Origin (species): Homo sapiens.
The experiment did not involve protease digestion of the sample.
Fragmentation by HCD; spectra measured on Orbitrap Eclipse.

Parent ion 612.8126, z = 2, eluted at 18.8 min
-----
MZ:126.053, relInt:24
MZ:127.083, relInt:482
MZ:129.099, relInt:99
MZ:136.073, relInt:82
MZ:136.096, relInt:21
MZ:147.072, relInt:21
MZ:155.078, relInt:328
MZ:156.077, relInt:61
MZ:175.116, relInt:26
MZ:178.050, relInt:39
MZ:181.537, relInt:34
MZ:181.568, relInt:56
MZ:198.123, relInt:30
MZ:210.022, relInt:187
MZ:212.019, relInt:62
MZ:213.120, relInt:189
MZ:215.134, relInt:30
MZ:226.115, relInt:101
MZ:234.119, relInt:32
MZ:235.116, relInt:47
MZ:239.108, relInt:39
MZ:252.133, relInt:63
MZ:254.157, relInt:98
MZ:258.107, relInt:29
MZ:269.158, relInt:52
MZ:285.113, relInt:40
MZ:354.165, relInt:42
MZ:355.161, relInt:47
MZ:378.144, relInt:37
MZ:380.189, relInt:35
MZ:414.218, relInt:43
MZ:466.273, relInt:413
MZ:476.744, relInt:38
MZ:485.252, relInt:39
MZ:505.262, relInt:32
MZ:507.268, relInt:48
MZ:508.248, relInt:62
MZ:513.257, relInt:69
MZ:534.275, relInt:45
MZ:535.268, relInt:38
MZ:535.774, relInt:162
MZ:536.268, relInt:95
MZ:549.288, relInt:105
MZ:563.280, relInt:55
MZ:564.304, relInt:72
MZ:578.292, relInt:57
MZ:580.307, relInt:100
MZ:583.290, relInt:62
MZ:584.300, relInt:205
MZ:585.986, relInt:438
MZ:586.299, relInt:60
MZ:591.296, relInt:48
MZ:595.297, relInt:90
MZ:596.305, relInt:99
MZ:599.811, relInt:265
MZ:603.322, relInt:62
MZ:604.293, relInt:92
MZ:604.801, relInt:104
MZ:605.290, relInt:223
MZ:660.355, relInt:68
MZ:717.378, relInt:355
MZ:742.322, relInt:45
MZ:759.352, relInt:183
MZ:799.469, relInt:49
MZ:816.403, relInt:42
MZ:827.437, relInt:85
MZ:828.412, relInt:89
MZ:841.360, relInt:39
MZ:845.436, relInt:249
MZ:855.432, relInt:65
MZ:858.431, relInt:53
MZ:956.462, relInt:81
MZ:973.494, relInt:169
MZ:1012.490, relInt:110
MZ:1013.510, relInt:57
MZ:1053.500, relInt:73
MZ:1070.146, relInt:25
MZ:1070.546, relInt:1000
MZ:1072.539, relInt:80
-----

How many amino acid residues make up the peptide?
Length: 12 residues.

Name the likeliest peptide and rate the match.
1) GPPQQGGHPRPP: near certain

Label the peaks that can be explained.
a2+	127.083
b2+	155.078
y2+	213.120
b3-H2O+	234.119
int(HP)	235.116
b3+	252.133
int(PR)	254.157
b4+	380.189
y4+	466.273
b5+	508.248
y10++	535.774
y11++	584.300
y5-NH3+	586.299
y5+	603.322
p-NH3++	604.293
y6+	660.355
y7+	717.378
b8-NH3+	742.322
b8+	759.352
y8-NH3+	828.412
y8+	845.436
y9-NH3+	956.462
y9+	973.494
b10+	1012.490
y10-NH3+	1053.500
y10+	1070.546

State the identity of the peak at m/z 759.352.
The peak at m/z 759.352 belongs to b8+, i.e. the first 8 residues (GPPQQGGH), charge 1+.